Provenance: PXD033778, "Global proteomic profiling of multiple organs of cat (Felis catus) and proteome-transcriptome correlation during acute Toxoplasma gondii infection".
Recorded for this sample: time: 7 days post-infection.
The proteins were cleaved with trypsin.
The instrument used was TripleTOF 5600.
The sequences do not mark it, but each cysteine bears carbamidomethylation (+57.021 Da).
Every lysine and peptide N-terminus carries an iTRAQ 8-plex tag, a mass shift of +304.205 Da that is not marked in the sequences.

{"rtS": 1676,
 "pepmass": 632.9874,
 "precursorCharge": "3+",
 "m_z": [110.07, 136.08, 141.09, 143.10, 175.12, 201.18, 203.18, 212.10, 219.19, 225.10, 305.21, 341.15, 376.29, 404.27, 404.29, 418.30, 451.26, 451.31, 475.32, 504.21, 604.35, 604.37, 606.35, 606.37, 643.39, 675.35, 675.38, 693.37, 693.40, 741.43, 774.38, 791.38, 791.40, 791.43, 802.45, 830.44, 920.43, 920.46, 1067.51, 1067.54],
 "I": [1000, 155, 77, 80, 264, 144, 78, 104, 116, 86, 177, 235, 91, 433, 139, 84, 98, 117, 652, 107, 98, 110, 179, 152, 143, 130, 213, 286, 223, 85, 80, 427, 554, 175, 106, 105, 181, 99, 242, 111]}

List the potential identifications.
VAMSHFEPNEYIR
Confidence: 99%

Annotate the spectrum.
[(110.07, "imm. H"), (475.32, "b2"), (791.40, "y6"), (404.27, "b1"), (175.12, "y1"), (1067.51, "y8"), (341.15, "int(EPN)"), (693.40, "b4"), (675.38, "b4-18"), (305.21, "whole tag"), (136.08, "imm. Y"), (606.37, "b3"), (802.45, "a5"), (830.44, "b5"), (212.10, "int(PN)"), (920.46, "y7"), (451.26, "y3"), (376.29, "a1"), (774.38, "y6-17")]

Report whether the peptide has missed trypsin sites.
Missed sites: 0.

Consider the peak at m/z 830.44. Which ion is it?
m/z 830.44, ion b5, the first 5 residues (VAMSH), charge 1+.

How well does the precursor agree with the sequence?
The m/z calculates to 632.9908, so the error is -5.4 ppm.